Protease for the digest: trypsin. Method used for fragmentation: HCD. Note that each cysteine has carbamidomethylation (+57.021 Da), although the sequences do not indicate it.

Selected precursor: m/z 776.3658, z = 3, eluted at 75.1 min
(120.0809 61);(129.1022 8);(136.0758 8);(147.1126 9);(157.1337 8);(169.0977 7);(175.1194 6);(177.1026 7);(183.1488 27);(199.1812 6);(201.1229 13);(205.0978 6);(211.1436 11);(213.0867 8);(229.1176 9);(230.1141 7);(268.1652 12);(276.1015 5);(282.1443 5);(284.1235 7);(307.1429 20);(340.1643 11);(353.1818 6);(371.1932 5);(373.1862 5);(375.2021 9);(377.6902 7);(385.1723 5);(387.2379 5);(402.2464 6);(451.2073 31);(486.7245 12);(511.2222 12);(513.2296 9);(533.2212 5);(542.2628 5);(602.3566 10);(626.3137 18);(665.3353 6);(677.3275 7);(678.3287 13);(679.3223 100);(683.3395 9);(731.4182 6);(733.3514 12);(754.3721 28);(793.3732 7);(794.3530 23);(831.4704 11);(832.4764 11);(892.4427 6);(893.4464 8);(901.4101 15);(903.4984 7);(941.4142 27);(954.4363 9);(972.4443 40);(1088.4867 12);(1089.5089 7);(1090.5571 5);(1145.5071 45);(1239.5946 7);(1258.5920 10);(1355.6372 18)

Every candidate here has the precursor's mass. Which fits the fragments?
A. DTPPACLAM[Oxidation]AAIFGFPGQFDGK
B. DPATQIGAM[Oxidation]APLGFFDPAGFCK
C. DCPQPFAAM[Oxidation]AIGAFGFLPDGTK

B (DPATQIGAM[Oxidation]APLGFFDPAGFCK). Matched fragment ions of the b and y series: 1 for A, 21 for B and 1 for C.

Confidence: probable, 95%
Annotated peaks:
120.0809 → immonium F
129.1022 → y1-H2O
147.1126 → y1
169.0977 → PA internal
177.1026 → GF-CO internal
183.1488 → PL-CO internal
205.0978 → GF internal
211.1436 → PL internal
213.0867 → b2
230.1141 → TQ internal
268.1652 → PLG internal
276.1015 → GAM[Oxidation] internal
284.1235 → b3
307.1429 → y2
340.1643 → y6++
373.1862 → PAGF internal
385.1723 → b4
513.2296 → b5
533.2212 → PAGFC internal
626.3137 → b6
677.3275 → PLGFFD internal
678.3287 → y12++
679.3223 → y6
683.3395 → b7
754.3721 → b8
794.3530 → y7
901.4101 → b9
941.4142 → y8
954.4363 → b10-H2O
972.4443 → b10
1088.4867 → y9
1145.5071 → y10
1239.5946 → b13
1258.5920 → y11
1355.6372 → y12